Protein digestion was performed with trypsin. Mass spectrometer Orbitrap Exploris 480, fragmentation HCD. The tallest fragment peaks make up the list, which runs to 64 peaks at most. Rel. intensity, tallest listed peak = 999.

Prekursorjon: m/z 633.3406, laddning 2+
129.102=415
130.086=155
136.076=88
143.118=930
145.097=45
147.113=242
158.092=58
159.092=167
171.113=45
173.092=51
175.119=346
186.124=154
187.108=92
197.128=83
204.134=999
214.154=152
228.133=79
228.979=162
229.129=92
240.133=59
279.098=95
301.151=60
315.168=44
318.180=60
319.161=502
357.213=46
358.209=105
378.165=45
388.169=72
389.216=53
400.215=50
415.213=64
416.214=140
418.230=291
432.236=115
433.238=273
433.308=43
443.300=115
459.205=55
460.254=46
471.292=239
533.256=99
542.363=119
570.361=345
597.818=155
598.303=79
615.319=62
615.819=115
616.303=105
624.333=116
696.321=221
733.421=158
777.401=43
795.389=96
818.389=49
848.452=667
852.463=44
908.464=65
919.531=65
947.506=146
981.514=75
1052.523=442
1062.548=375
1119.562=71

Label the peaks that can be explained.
[(129.102, "y1-H2O"), (130.086, "y1-NH3"), (136.076, "imm Y"), (147.113, "y1"), (186.124, "y2-H2O"), (187.108, "y2-NH3"), (197.128, "b2-NH3"), (204.134, "y2"), (214.154, "b2"), (279.098, "internal YD"), (301.151, "y3-H2O"), (319.161, "y3"), (357.213, "internal GSLV"), (358.209, "b4"), (378.165, "internal VYD"), (400.215, "y4-H2O"), (416.214, "b8-NH3++"), (418.230, "y4"), (443.300, "a5"), (471.292, "b5"), (533.256, "y5"), (542.363, "a6"), (570.361, "b6"), (597.818, "y11++"), (624.333, "parent-H2O++"), (696.321, "y6"), (733.421, "b7"), (795.389, "y7"), (848.452, "b8"), (908.464, "y8"), (1052.523, "y10"), (1062.548, "b10"), (1119.562, "b11")]

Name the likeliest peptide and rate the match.
AK(me)GSLVYDVDGK [probable, 90%]

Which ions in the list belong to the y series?
y1, y2, y3, y4, y5, y6, y7, y8, y10 and y11.